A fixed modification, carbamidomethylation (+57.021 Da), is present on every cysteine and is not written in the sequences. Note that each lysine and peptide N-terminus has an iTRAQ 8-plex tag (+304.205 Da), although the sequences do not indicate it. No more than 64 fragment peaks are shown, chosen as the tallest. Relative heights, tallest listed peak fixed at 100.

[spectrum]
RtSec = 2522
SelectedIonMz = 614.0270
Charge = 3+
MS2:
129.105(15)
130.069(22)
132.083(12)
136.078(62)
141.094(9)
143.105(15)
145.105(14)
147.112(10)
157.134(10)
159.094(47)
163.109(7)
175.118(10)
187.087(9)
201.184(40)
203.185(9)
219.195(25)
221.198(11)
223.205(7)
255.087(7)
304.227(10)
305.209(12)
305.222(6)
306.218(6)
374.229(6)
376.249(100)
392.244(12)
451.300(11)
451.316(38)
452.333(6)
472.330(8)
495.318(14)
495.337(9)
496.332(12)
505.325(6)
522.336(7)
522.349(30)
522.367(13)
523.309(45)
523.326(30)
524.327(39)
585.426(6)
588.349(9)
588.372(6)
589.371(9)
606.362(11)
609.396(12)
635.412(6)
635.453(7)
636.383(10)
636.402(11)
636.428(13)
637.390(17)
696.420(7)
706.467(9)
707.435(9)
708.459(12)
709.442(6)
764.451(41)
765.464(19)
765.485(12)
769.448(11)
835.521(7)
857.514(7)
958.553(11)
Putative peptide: SITYITGSQLLALR
Confidence: fairly high
Modifications: only the fixed ones
Error: -9.8 ppm
Explained intensity: 13%
Protein match: arsenate reductase (glutathione/glutaredoxin) (Ahy_A06g028494, A0A445CR68)
Species: Arachis hypogaea
Observed mass: 1839.059 Da
Annotation: Imm-Y (136.078), b1 (392.244), b4 (769.448), y9 (958.553), y1 (175.118), y4 (472.330), y8 (857.514), b3-H2O (588.372), b2 (505.325)

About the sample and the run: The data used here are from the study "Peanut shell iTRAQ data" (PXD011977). The sample was obtained from Arachis hypogaea. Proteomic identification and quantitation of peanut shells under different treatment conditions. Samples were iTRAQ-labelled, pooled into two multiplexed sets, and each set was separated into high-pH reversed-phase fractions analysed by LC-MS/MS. The sample: run type: fraction series; material: shell; extract: high-pH reversed-phase peptide fraction; itraq channels: mixed treatment conditions. The peptides come from proteins digested with trypsin. Acquisition instrument: TripleTOF 5600.